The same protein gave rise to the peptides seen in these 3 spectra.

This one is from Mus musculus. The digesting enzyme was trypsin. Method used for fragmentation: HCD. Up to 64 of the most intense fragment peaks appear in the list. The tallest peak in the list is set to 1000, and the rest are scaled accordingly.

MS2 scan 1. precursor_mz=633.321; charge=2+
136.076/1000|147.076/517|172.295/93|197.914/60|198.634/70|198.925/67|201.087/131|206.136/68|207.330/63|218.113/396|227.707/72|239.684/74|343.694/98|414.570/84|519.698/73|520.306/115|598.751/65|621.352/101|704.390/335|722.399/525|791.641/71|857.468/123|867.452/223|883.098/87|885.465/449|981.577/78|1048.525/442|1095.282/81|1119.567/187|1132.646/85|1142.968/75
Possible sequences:
* [+304.2071]-SQTTYYAQ [high, 99%]
Ion assignments:
| m/z | ion |
|---|---|
| 136.08 | imm Y |
| 147.08 | y1 |
| 201.09 | y2-NH3 |
| 218.11 | y2 |
| 520.31 | b2 |
| 621.35 | b3 |
| 704.39 | b4-H2O |
| 722.40 | b4 |
| 857.47 | a5 |
| 867.45 | b5-H2O |
| 885.47 | b5 |
| 1048.53 | b6 |
| 1119.57 | b7 |

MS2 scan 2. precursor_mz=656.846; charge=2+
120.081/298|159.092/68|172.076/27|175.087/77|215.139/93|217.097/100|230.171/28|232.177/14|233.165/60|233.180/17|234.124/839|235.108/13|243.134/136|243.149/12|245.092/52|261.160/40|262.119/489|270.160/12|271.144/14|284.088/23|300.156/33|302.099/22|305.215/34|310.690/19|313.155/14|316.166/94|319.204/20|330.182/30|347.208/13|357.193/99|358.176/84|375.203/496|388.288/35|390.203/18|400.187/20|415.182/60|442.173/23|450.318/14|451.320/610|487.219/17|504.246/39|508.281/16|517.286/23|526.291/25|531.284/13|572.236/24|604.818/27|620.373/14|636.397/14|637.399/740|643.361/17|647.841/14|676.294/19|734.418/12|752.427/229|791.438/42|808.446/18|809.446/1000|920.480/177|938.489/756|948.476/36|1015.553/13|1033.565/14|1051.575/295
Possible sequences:
* NFLEGDWK[+304.2071] [high, 99%]
Ion assignments:
| m/z | ion |
|---|---|
| 120.08 | imm F |
| 159.09 | imm W |
| 215.14 | int(LE-CO) |
| 233.17 | int(FL-CO) |
| 234.12 | a2 |
| 243.13 | int(LE) |
| 245.09 | b2-NH3 |
| 261.16 | int(FL) |
| 262.12 | b2 |
| 284.09 | int(EGD-H2O) |
| 300.16 | int(LEG) |
| 302.10 | int(EGD) |
| 305.22 | whole tag |
| 347.21 | a3 |
| 357.19 | b3-H2O |
| 358.18 | b3-NH3 |
| 375.20 | b3 |
| 390.20 | int(FLE) |
| 415.18 | int(LEGD) |
| 451.32 | y1 |
| 487.22 | b4-NH3 |
| 504.25 | b4 |
| 517.29 | y6-H2O²⁺ |
| 526.29 | y6²⁺ |
| 620.37 | y2-NH3 |
| 637.40 | y2 |
| 647.84 | p-H2O²⁺ |
| 676.29 | b6 |
| 734.42 | y3-H2O |
| 752.43 | y3 |
| 791.44 | y4-H2O |
| 809.45 | y4 |
| 920.48 | y5-H2O |
| 938.49 | y5 |
| 1033.57 | y6-H2O |
| 1051.58 | y6 |

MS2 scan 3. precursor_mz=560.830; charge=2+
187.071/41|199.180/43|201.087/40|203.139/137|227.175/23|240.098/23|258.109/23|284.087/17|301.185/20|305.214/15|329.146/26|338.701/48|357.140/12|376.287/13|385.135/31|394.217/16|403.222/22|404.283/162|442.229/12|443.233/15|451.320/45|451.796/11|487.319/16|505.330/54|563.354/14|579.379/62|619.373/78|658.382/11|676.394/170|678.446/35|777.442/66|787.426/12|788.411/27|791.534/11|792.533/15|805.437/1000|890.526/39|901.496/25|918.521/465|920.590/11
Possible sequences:
* [+304.2071]-VTNGELLA [high, 99%]
Ion assignments:
| m/z | ion |
|---|---|
| 187.07 | int(GE) |
| 199.18 | int(LL-CO) |
| 203.14 | y2 |
| 227.18 | int(LL) |
| 305.21 | whole tag |
| 376.29 | a1 |
| 404.28 | b1 |
| 487.32 | b2-H2O |
| 505.33 | b2 |
| 619.37 | b3 |
| 658.38 | b4-H2O |
| 676.39 | b4 |
| 777.44 | a5 |
| 787.43 | b5-H2O |
| 788.41 | b5-NH3 |
| 805.44 | b5 |
| 890.53 | a6 |
| 901.50 | b6-NH3 |
| 918.52 | b6 |

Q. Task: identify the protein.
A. Endophilin-B2 (Sh3glb2, Q8R3V5).

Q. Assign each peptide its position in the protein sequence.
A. VTNGELLA (88-95), NFLEGDWK (146-153), SQTTYYAQ (259-266).

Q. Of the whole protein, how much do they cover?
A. Residue count: 24 covered of 400 total (6%).